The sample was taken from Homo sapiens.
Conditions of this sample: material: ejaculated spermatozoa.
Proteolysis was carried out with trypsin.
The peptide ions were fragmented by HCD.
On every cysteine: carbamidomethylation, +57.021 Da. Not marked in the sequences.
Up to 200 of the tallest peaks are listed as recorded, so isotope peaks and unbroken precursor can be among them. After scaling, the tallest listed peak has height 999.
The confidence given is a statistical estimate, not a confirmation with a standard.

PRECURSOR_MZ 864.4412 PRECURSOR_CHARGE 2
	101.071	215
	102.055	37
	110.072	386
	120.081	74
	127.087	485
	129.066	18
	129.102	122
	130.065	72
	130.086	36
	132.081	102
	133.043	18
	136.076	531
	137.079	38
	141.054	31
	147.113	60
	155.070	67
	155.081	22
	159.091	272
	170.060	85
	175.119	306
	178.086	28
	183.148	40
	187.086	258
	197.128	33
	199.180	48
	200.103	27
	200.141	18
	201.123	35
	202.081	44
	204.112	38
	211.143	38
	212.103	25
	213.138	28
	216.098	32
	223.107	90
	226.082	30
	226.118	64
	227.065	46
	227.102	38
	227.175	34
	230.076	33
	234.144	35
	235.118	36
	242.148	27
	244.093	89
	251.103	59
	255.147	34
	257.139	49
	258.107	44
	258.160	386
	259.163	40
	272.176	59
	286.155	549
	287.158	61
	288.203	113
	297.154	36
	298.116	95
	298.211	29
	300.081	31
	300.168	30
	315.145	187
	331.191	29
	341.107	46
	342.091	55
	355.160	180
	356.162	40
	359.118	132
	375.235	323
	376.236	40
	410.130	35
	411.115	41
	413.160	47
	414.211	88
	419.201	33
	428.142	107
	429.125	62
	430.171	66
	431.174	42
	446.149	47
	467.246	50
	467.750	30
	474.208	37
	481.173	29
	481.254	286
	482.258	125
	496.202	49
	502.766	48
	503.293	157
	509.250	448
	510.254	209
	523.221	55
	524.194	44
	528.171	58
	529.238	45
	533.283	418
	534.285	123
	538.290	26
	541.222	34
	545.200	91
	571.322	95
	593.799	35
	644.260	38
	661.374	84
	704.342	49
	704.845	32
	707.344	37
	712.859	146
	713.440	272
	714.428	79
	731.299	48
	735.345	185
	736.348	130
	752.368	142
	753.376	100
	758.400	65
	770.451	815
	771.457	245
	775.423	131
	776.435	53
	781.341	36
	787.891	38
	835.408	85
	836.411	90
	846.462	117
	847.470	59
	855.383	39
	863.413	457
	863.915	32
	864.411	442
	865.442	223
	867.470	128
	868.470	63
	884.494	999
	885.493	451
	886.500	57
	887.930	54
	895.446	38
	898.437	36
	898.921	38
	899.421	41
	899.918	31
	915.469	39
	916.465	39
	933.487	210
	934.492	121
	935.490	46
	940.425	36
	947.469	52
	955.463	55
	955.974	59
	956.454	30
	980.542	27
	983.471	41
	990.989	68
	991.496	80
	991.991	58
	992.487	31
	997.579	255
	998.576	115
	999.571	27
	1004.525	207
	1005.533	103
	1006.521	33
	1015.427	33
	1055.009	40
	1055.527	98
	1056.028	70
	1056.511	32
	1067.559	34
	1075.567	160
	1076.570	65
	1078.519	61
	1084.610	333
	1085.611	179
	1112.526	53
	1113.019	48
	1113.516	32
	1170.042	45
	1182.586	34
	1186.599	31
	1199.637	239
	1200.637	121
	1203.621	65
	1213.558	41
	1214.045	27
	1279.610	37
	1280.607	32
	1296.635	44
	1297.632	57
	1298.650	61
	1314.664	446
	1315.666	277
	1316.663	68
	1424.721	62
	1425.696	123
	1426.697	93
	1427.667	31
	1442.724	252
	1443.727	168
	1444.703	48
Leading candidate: VWQDDSINGPLQSLR - very strong, 99%
Modified residues: none; Intensity explained: 45%; Protein match: SUN domain-containing protein 5 (SUN5, Q8TC36); Location: 128-142; Protein's organism: Homo sapiens
Peak labels:
101.071  imm. Q
127.087  int GP-CO
155.081  int GP
159.091  imm. W
175.119  y1
183.148  int PL-CO
201.123  int SI
211.143  int PL
216.098  int QS
242.148  int LQ
244.093  int QD
258.160  a2
259.163  a2 M+1
286.155  b2
287.158  b2 M+1
288.203  y2
315.145  int WQ
359.118  int QDD
375.235  y3
376.236  y3 M+1
414.211  b3
430.171  int WQD
431.174  int DDSI
446.149  int QDDS
503.293  y4
529.238  b4
545.200  int WQDD
712.859  y13-H2O++
731.299  b6
770.451  y7
771.457  y7 M+1
867.470  y8-NH3
868.470  y8-NH3 M+1
884.494  y8
885.493  y8 M+1
886.500  y8 M+2
997.579  y9
998.576  y9 M+1
999.571  y9 M+2
1084.610  y10
1085.611  y10 M+1
1199.637  y11
1200.637  y11 M+1
1297.632  y12-NH3
1314.664  y12
1315.666  y12 M+1
1316.663  y12 M+2
1424.721  y13-H2O
1425.696  y13-NH3
1426.697  y13-NH3 M+1
1442.724  y13
1443.727  y13 M+1